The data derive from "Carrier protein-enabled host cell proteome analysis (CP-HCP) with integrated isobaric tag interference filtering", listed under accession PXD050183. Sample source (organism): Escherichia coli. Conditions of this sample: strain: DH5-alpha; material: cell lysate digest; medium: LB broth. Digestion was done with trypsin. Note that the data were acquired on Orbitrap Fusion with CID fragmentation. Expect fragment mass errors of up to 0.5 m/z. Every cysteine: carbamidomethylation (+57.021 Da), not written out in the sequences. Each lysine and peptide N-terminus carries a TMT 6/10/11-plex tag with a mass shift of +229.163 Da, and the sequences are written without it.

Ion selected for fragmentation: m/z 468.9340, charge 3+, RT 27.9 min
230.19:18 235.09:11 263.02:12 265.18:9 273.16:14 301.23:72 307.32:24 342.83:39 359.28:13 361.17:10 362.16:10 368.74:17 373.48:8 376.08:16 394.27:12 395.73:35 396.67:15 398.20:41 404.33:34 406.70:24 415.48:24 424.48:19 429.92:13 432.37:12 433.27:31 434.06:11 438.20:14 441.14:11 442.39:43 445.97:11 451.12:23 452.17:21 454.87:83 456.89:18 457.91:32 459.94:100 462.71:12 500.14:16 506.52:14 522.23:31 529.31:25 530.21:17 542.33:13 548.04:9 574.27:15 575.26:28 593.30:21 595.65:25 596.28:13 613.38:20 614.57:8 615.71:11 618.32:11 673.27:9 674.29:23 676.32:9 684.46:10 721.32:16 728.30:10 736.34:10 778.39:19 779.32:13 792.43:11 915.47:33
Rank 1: GNVLAQAEAFR
Chance of being right: 90%
Molecular formula: C59[13C]4H102N17[15N]O18
Calculated monoisotopic mass: 1403.7724 Da
Precursor mass error: +5.5 ppm
Share of listed intensity explained: 20%
Cleavages seen: 5 of 10
Source protein: DNA recombination protein RmuC (rmuC, P0AG72)
Taxon: Escherichia coli
Neutral mass: 1403.780 Da
Order not fixed by the main ion series: G1-L4, E8-A9, F10-R11
Peak annotations:
522.23,y4+
593.30,y5+
721.32,y6+
361.17,y6++
792.43,y7+
613.38,b4+
684.46,b5+
342.83,b5++
406.70,b6++
442.39,b7++
542.33,b9++
433.27,b7-H2O++
614.57,b4+ isotope